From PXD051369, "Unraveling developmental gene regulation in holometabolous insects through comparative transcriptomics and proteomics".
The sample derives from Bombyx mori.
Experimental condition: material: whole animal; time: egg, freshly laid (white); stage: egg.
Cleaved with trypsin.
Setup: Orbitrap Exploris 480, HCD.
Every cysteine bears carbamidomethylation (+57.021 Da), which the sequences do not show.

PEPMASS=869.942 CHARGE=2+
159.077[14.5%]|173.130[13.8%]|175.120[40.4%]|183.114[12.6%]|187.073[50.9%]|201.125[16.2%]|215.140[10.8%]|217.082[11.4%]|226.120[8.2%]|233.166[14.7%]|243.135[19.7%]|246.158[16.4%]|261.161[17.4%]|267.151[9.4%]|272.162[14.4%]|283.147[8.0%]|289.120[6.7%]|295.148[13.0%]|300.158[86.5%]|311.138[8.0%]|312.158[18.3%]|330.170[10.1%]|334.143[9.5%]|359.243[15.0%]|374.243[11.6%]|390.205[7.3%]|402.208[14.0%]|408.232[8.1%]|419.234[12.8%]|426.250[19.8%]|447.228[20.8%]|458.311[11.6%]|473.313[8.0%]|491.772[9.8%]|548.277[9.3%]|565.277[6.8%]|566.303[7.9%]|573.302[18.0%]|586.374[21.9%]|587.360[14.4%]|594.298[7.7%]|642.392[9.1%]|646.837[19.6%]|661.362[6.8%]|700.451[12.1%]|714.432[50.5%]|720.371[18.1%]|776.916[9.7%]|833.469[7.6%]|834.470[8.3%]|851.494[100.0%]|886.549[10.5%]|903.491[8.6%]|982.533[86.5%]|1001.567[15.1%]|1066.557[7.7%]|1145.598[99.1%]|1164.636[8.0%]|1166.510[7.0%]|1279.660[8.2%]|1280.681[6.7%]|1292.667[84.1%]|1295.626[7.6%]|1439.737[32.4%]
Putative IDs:
* GELFFYMHQQVIAR | high, 99%
Theoretical neutral mass: 1737.8661 Da
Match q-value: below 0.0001
Residues the ladder does not order: G1-E2
Peak annotations: 159.077 a2, 175.120 y1, 187.073 b2, 215.140 int(EL-CO), 233.166 int(LF-CO), 243.135 int(EL), 246.158 y2, 261.161 int(LF), 267.151 int(FF-CO), 272.162 a3, 295.148 int(FF), 300.158 b3, 359.243 y3, 390.205 int(ELF), 408.232 int(LFF), 419.234 a4, 426.250 y7²⁺, 447.228 b4, 458.311 y4, 491.772 y8²⁺, 566.303 a5, 573.302 y9²⁺, 586.374 y5, 594.298 b5, 646.837 y10²⁺, 714.432 y6, 720.371 y11²⁺, 776.916 y12²⁺, 834.470 y7-NH3, 851.494 y7, 982.533 y8, 1145.598 y9, 1292.667 y10, 1439.737 y11